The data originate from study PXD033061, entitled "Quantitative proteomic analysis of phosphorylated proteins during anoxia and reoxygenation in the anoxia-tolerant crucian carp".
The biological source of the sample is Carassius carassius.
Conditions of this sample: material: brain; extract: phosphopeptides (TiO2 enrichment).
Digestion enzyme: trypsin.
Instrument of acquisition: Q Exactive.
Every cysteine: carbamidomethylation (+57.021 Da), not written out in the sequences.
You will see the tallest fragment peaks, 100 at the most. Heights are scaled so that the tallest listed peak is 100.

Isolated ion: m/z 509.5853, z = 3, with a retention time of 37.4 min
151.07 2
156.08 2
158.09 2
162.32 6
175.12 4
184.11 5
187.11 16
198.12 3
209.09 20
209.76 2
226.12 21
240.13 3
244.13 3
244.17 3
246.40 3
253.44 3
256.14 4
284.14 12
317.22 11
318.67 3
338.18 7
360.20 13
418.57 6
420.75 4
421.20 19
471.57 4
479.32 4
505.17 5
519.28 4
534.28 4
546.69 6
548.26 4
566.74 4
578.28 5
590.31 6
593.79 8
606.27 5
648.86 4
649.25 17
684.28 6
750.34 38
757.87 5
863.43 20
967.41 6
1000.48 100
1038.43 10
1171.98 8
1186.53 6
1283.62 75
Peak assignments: y3+ +AVK (317.22) | y5+ +SD (519.28) | y6+ +A (590.31) | y7+ +C (750.34) | y8+ +I (863.43) | y9+ +H (1000.48) | y10++ +W (593.79) | y11+ +P (1283.62) | b2+ +DK (244.13) | b9++ (548.26) | b2-H2O+ (226.12) | PW-CO internal (256.14) | PW internal (284.14) | PWH internal (421.20) | PWHI internal (534.28)
Best candidate: DKPWHICASDAVK (99%)
Molecular formula: C67H103N19O20S | Theoretical neutral mass: 1525.7347 Da | Precursor mass error: -0.4 ppm | Intensity explained: 63% | Bond coverage: 9 of 12